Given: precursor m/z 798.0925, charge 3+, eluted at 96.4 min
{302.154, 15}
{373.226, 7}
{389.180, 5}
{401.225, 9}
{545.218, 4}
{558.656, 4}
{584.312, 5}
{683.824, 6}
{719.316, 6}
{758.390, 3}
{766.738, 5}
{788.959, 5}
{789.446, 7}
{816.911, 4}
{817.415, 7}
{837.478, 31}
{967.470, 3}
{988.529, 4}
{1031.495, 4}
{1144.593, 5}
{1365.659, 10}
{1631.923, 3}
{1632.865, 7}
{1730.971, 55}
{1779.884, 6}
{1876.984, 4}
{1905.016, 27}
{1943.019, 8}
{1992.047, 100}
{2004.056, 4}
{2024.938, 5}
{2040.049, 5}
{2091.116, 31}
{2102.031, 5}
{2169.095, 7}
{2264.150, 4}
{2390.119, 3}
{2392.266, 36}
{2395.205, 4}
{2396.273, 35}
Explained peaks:
y18	1992.047
y16	1730.971
prec	2392.266
y15^2	837.478
y19	2091.116
y17	1905.016
b3	302.154
b4	401.225
a4	373.226
b7	719.316
y14^2	788.959
Putative peptide: MGLVSC(pam)GPPPELPLAQVFGRPR
Confidence: probable
Calculated monoisotopic mass: 2391.2555 Da
Precursor mass error: +0.1 ppm
Explained intensity: 65%
Cleavages seen: 6 of 21
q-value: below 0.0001
Protein's organism: Homo sapiens
Residues the ladder does not order: M1-L3, P9-R22

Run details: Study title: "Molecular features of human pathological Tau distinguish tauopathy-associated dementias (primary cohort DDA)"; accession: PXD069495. The biological source of the sample is Homo sapiens. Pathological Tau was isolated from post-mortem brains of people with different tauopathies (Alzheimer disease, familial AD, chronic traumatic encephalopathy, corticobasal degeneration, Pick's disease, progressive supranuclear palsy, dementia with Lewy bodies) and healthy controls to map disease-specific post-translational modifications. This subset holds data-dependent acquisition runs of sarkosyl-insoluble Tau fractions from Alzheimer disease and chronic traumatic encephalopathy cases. Protein cleavage by trypsin. The measurements were made on timsTOF Pro.